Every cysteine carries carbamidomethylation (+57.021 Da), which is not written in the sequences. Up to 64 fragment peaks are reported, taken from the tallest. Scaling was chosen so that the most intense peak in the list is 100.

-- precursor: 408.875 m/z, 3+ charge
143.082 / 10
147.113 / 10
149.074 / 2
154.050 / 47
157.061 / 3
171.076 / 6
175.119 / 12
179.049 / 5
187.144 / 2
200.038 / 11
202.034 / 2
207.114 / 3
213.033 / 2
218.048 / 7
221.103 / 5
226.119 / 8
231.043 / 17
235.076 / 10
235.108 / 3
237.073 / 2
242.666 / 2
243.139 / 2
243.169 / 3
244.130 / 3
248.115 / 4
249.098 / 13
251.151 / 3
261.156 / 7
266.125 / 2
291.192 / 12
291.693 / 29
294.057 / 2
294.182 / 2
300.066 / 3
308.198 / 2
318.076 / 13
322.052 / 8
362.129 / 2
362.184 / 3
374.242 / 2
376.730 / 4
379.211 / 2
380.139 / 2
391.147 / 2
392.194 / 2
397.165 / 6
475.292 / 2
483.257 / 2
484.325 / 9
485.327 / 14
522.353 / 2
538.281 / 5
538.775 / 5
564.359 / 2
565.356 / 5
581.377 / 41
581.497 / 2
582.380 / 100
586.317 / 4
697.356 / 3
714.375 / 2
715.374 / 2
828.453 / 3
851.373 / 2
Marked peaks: y1 +K = 147.113; y2 +N = 261.156; y3 +L = 374.242; y4 +T = 475.292; y5 +Q(-nh3) = 586.317; y6 +E = 715.374; y7 +L = 828.453; y8^2 +H = 483.257; b3 +MQH = 397.165; b7 = 851.373; y2-NH3 = 244.130; y6-H2O = 697.356; y9-H2O^2 = 538.281; y9-NH3^2 = 538.775; b3-NH3 = 380.139
Sequence: MQHLEQ(-nh3)TLNK 40%

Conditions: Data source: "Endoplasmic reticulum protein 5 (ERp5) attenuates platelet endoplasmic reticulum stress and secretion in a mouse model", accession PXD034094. Derived from Mus musculus. Experimental condition: genotype: wild type; material: platelet releasate; treatment: thrombin 0.5 U/ml; time: 5 min; sex: male. The sample was digested using trypsin. Fragmentation was carried out by HCD, with Q Exactive HF as the instrument.